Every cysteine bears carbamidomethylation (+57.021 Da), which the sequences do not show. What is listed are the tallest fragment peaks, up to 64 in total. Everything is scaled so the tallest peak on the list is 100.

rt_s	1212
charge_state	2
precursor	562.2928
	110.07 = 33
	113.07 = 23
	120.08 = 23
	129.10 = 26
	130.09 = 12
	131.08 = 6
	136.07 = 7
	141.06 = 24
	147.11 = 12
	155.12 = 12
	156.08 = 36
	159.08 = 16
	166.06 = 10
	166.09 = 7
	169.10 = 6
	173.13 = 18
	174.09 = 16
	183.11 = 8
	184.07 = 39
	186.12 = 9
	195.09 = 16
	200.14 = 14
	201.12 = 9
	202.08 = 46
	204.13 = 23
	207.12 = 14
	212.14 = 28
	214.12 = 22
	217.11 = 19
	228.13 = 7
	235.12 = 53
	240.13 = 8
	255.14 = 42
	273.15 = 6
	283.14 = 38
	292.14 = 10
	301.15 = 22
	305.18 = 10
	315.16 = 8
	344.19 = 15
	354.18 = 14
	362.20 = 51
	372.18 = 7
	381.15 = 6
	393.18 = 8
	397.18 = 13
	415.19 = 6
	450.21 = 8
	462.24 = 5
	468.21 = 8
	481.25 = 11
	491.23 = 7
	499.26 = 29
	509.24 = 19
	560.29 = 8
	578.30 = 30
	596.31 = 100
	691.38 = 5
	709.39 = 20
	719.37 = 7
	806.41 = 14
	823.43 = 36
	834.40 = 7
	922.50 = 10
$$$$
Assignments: 596.31 (y6), 235.12 (PH internal), 362.20 (y4), 202.08 (b2), 184.07 (b2-18), 283.14 (b3-18), 823.43 (y8), 110.07 (imm(H)), 578.30 (y6-18), 499.26 (y5), 129.10 (y1-18), 141.06 (GT-18 internal), 204.13 (y2), 214.12 (VN internal), 301.15 (b3), 709.39 (y7), 173.13 (TV-28 internal), 174.09 (a2), 159.08 (GT internal), 195.09 (HG internal), 344.19 (y4-18), 200.14 (NL-28 internal), 806.41 (y8-17), 207.12 (PH-28 internal), 397.18 (b4-18), 147.11 (y1), 130.09 (y1-17), 481.25 (y5-18), 305.18 (y3), 292.14 (PHG internal), 922.50 (y9), 186.12 (y2-18), 201.12 (TV internal), 183.11 (TV-18 internal), 450.21 (PHGTG internal), 315.16 (TVN internal), 393.18 (PHGT internal), 228.13 (NL internal), 415.19 (b4), 273.15 (a3), 131.08 (GT-28 internal), 462.24 (NLPH internal), 691.38 (y7-18)
Suggested sequence: (+43.01)-GTVNLPHGTGK (confidence 0.90)
PTMs: carbamylation on the N-terminus; Formula: C47H78N16O16; Intensity explained: 74%; Backbone bonds with an ion: 9 of 10; Source protein: Large ribosomal subunit protein uL1 (rplA, P48950); Observed mass: 1122.571 Da

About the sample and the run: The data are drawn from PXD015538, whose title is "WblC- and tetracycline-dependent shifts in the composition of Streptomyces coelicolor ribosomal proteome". organism=Streptomyces coelicolor A3(2). Recorded for this sample: strain: A3(2); material: 70S ribosome fraction; genotype: wblC deletion mutant; treatment: tetracycline; dose: 0.25 µg/ml; time: 2 h. The digesting enzyme was trypsin. Precursors were fragmented using HCD; instrument: Q Exactive.